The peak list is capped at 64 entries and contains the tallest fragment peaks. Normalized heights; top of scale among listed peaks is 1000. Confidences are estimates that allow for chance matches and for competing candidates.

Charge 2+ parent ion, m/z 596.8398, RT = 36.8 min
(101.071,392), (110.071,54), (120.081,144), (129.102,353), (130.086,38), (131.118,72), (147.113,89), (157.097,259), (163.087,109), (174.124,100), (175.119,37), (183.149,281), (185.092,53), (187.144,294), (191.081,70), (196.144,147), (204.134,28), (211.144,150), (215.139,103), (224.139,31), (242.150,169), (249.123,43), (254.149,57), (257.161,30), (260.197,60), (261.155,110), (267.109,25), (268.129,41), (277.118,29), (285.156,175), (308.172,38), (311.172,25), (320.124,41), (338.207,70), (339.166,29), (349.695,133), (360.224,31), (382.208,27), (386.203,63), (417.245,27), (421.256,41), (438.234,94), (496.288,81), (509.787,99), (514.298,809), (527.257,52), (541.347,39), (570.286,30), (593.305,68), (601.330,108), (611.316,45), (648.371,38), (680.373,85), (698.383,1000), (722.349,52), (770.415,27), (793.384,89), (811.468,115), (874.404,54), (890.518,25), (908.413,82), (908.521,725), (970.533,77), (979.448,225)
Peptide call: (carb)-LQPLPSPGVGGK
Chance of being right: 0.99
Other contenders: none
Monoisotopic mass: 1191.6612 Da | Mass error: +3.2 ppm | Matched intensity: 66% | Bond coverage: 11 of 11 | Protein match: Collagen alpha-3(VI) chain (COL6A3, P12111) | Location: 1220-1231 | Taxon: Homo sapiens | Measured neutral mass: 1191.665 Da | Order not shown by the fragments: none
Interpreted peaks:
- 101.071: immonium Q
- 129.102: a1
- 130.086: y1-NH3
- 147.113: y1
- 157.097: b1
- 183.149: PL-CO internal
- 185.092: PS internal
- 204.134: y2
- 211.144: PL internal
- 254.149: PGV internal
- 257.161: a2
- 261.155: y3
- 268.129: b2-NH3
- 285.156: b2
- 311.172: PGVG internal
- 339.166: PSPG internal
- 349.695: y8 2+
- 360.224: y4
- 382.208: b3
- 417.245: y5
- 438.234: PSPGV internal
- 509.787: y11-H2O 2+
- 514.298: y6
- 601.330: y7
- 680.373: y8-H2O
- 698.383: y8
- 811.468: y9
- 908.521: y10

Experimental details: Organism(s): Homo sapiens. Sample conditions: clinical group: histologically normal; time: adult; material: lung; extract: basic reversed-phase peptide fractionation; method: basic reversed-phase fractionation, LTQ Orbitrap Velos; fraction: 23. Fragmentation by HCD.